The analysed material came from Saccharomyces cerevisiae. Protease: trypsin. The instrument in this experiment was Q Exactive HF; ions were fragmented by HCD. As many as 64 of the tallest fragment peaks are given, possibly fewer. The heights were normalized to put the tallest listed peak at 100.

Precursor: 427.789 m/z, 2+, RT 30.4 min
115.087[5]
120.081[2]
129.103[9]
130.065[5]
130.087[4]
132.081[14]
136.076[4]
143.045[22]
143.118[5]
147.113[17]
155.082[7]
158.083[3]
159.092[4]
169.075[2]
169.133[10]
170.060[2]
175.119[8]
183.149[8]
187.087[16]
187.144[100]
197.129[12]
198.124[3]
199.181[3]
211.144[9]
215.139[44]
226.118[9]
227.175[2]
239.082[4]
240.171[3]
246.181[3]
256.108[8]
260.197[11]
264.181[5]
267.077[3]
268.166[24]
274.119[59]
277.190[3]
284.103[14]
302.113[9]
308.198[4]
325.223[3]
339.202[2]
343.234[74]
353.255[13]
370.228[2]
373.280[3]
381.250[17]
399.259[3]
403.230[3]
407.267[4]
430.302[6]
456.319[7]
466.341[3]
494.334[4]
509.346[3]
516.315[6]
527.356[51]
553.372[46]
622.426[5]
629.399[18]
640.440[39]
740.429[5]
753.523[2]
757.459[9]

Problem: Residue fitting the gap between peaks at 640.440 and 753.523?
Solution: Here the gap is 113.083, a match for leucine or isoleucine (L/I) with its residue mass of 113.084.

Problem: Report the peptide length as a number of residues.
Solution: 8 residues in total.

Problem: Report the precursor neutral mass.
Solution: 853.563 Da, from (m/z − 1.00728) × 2.

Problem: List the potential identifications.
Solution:
1) TLLPGILK, 0.99

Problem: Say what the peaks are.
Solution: y1-H2O+ = 129.103, y1-NH3+ = 130.087, y1+ = 147.113, a2+ = 187.144, b2-H2O+ = 197.129, b2+ = 215.139, y2+ = 260.197, y5++ = 264.181, int(LPG) = 268.166, y3+ = 373.280, int(LLPG) = 381.250, b4-H2O+ = 407.267, y4+ = 430.302, y5+ = 527.356, y6+ = 640.440, y7+ = 753.523

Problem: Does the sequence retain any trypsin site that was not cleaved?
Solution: No missed sites.

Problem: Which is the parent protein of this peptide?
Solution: Phenylalanine--tRNA ligase beta subunit (FRS1, P15624), residues 446 to 453.

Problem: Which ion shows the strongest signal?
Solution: Identity of m/z 187.144: a2+ - the first 2 residues (TL), charge 1+, minus CO.